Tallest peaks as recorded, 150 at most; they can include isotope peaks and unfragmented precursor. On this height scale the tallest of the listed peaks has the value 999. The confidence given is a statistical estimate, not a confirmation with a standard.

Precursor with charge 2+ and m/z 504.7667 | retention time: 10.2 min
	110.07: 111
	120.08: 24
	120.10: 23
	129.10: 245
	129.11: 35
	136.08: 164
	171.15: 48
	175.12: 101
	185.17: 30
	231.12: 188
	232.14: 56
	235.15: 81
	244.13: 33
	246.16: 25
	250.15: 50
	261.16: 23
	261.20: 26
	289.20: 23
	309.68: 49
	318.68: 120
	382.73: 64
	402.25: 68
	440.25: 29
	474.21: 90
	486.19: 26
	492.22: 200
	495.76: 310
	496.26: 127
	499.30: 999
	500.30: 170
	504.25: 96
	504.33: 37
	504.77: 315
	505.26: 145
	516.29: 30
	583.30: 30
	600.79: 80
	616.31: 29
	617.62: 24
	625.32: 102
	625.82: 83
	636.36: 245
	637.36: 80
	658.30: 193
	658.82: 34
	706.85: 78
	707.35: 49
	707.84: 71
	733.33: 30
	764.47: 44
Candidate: EDKHPGVAR
Probability: 99%
Modified residues: none
Error: +4.0 ppm
Share of listed intensity explained: 59%
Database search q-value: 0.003
Observed mass: 1007.519 Da
Peptide ends: one end was not made by the enzyme
Peaks accounted for:
| m/z | ion |
|---|---|
| 175.12 | y1 |
| 246.16 | y2 |
| 402.25 | y4 |
| 499.30 | y5 |
| 250.15 | y5++ |
| 636.36 | y6 |
| 318.68 | y6++ |
| 764.47 | y7 |
| 382.73 | y7++ |
| 440.25 | y8++ |
| 492.22 | b4-H2O |
| 495.76 | p-H2O++ |
| 504.77 | p++ |
| 244.13 | int(DK) |
| 110.07 | immonium H |
| 129.11 | immonium R |
| 496.26 | p-H2O++ isotope |
| 500.30 | y5 isotope |
| 637.36 | y6 isotope |

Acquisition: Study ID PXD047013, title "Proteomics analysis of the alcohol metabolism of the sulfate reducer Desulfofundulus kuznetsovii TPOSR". organism=Desulfofundulus sp. TPOSR. The sample: strain: TPOSR (DSM 110707); genome: GCF_011393055.1; material: cells; treatment: lactate (20 mM) as electron donor; time: mid-exponential phase. Protein cleavage by trypsin. These are HCD spectra acquired on Orbitrap Exploris 480.